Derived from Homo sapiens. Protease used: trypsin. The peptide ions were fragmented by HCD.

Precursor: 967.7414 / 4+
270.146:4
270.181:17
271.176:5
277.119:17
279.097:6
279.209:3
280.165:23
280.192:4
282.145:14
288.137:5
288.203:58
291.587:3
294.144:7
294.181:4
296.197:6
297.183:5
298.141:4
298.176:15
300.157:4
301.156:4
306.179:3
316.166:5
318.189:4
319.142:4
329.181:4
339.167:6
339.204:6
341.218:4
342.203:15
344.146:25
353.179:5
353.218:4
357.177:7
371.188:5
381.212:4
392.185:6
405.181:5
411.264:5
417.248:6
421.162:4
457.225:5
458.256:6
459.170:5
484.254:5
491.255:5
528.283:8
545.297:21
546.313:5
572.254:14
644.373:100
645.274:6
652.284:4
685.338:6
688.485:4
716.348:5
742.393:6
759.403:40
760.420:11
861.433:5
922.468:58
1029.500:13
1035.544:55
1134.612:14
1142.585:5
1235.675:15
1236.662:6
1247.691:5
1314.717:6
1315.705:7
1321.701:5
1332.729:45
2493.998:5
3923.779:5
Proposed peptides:
1) DLIDDLKSELSGNFEQVIVGMMTPTVLYDVQELR (fairly high)
Mods: none; Monoisotopic mass: 3866.9322 Da; Error: +1.1 ppm; Cleavages seen: 16 of 33; Organism: Homo sapiens; Neutral mass: 3866.936 Da; Stretches of unproven order: D1-I3, K7-E9, S11-T23, L33-R34
Matched peaks:
| m/z | ion |
|---|---|
| 270.181 | IVG internal |
| 271.176 | y2-17 |
| 277.119 | FE internal |
| 279.097 | YD internal |
| 280.165 | PTV-18 internal |
| 282.145 | TPT-18 internal |
| 288.137 | VGM internal |
| 288.203 | y2 |
| 298.176 | PTV internal |
| 300.157 | TPT internal |
| 319.142 | GNF internal |
| 339.167 | EQV-18 internal |
| 341.218 | QVI internal |
| 342.203 | b3 |
| 344.146 | IDD internal |
| 357.177 | EQV internal |
| 417.248 | y3 |
| 457.225 | b4 |
| 528.283 | y4-17 |
| 545.297 | y4 |
| 572.254 | b5 |
| 644.373 | y5 |
| 685.338 | b6 |
| 759.403 | y6 |
| 922.468 | y7 |
| 1029.500 | b9 |
| 1035.544 | y8 |
| 1134.612 | y9 |
| 1142.585 | b10 |
| 1235.675 | y10 |
| 1314.717 | y11-18 |
| 1315.705 | y11-17 |
| 1332.729 | y11 |